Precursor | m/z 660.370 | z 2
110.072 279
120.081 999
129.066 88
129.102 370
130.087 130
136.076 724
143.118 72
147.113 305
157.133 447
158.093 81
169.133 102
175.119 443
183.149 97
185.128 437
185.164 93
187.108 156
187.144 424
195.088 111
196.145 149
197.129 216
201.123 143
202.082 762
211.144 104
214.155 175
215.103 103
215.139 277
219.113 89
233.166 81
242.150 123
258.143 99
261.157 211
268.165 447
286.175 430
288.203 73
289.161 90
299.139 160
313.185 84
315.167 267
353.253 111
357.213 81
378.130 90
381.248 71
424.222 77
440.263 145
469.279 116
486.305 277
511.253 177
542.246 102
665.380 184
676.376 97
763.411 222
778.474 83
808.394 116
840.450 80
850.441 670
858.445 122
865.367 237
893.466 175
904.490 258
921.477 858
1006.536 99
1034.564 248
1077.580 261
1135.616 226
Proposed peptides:
1. ALTLASSW(kyn)PLTR [0.90]
Mods: oxidation to kynurenine on W8 | Chemical formula: C59H98N16O18 | Explained intensity: 35% | Bonds covered: 8 of 11 | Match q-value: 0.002 | Neutral mass: 1318.725 Da | Residues the ladder does not order: A1-L2, P9-T11
Peak annotations:
110.072 279 ?
120.081 999 ?
129.066 88 ?
129.102 370 ?
130.087 130 ?
136.076 724 ?
143.118 72 ?
147.113 305 ?
157.133 447 a_2
158.093 81 y_1-NH3
169.133 102 ?
175.119 443 y_1
183.149 97 ?
185.128 437 b_2
185.164 93 ?
187.108 156 ?
187.144 424 ?
195.088 111 ?
196.145 149 ?
197.129 216 ?
201.123 143 ?
202.082 762 ?
211.144 104 ?
214.155 175 ?
215.103 103 ?
215.139 277 ?
219.113 89 ?
233.166 81 ?
242.150 123 ?
258.143 99 ?
261.157 211 ?
268.165 447 b_3-H2O
286.175 430 b_3
288.203 73 ?
289.161 90 ?
299.139 160 ?
313.185 84 ?
315.167 267 ?
353.253 111 ?
357.213 81 ?
378.130 90 ?
381.248 71 b_4-H2O
424.222 77 ?
440.263 145 ?
469.279 116 y_4-NH3
486.305 277 y_4
511.253 177 ?
542.246 102 ?
665.380 184 ?
676.376 97 y_5
763.411 222 y_6
778.474 83 ?
808.394 116 ?
840.450 80 ?
850.441 670 y_7
858.445 122 ?
865.367 237 ?
893.466 175 ?
904.490 258 ?
921.477 858 y_8
1006.536 99 ?
1034.564 248 y_9
1077.580 261 ?
1135.616 226 y_10

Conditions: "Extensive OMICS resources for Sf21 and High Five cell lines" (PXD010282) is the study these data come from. Species in the dataset: Spodoptera frugiperda and Trichoplusia ni. The sample: strain: Sf21; material: cells; extract: tryptic peptides, high pH reversed-phase prefractionated; method: MaxQuant Andromeda peak list, HCD FTMS. Protein digestion was performed with trypsin. These are deconvoluted peaks, so an ion of higher charge, the precursor included, can appear at its 1+ m/z.